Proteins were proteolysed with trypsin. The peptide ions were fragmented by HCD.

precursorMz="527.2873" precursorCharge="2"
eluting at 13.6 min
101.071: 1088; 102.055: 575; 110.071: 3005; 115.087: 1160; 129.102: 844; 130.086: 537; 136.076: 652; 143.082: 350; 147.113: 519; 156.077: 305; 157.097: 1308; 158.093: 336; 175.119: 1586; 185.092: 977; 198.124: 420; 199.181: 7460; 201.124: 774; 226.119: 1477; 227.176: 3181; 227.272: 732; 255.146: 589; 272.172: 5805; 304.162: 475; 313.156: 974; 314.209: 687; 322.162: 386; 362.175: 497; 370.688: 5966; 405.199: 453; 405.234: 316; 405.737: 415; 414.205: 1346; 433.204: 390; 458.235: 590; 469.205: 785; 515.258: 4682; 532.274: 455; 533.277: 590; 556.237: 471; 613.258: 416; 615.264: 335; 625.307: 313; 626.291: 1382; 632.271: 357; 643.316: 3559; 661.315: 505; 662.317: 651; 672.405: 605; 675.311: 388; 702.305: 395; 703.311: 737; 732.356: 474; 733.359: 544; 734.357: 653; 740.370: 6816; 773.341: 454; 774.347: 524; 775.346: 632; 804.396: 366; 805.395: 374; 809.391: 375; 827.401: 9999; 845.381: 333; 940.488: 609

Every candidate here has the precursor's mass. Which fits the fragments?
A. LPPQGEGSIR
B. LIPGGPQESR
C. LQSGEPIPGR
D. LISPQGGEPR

The answer is D. Matched b and y ions by option: 2 for A, 5 for B, 2 for C and 13 for D.

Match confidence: confident
What each peak is: 827.401 (y8) | 199.181 (a2) | 740.370 (y7) | 370.688 (y7(2+)) | 272.172 (y2) | 515.258 (y5) | 643.316 (y6) | 227.176 (b2) | 175.119 (y1) | 226.119 (internal PQ) | 626.291 (y6-NH3) | 414.205 (y8(2+)) | 157.097 (internal SP-CO) | 101.071 (immonium Q) | 185.092 (internal SP) | 313.156 (y6-H2O(2+)) | 469.205 (internal PQGGE) | 201.124 (internal IS) | 314.209 (b3) | 940.488 (y9) | 458.235 (y4) | 255.146 (y2-NH3) | 102.055 (immonium E) | 362.175 (y7-NH3(2+)) | 405.199 (y8-H2O(2+)) | 198.124 (internal PQ-CO) | 322.162 (y6(2+)) | 809.391 (y8-H2O) | 158.093 (y1-NH3) | 625.307 (y6-H2O)